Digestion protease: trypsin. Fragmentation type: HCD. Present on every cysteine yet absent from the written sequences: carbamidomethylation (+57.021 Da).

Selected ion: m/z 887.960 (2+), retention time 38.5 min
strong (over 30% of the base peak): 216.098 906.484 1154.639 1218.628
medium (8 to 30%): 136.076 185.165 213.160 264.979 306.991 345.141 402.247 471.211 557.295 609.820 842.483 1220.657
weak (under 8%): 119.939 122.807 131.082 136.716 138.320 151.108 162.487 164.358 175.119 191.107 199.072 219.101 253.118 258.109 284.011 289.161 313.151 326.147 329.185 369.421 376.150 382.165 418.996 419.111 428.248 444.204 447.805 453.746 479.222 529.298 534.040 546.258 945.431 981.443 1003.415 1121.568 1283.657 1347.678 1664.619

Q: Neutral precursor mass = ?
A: From (m/z − 1.00728) × 2 we get 1773.905 Da.

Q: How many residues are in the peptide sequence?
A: It contains 16 residues.

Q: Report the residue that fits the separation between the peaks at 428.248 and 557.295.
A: Spacing 129.047 -> glutamate (E), residue mass 129.043.

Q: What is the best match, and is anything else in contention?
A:
- IVSQEPSGAPM(+15.99)FILNR | 99%

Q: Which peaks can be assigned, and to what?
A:
175.119,y1
185.165,a2
213.160,b2
216.098,SQ internal
258.109,QE internal
289.161,y2
313.151,PSGA internal
345.141,SQE internal
402.247,y3
428.248,b4
529.298,a5
557.295,b5
609.820,y11²⁺
842.483,y7-CH4SO
906.484,y7
1121.568,y10
1154.639,y11-CH4SO
1218.628,y11
1347.678,y12

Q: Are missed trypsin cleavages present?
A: Count: 0.

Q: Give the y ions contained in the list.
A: y1, y2, y3, y7, y10, y11 and y12.

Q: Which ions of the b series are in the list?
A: b2, b4 and b5.

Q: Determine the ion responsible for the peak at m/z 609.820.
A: m/z 609.820 is labelled y11²⁺, which refers to the last 11 residues (PSGAPMFILNR), charge 2+.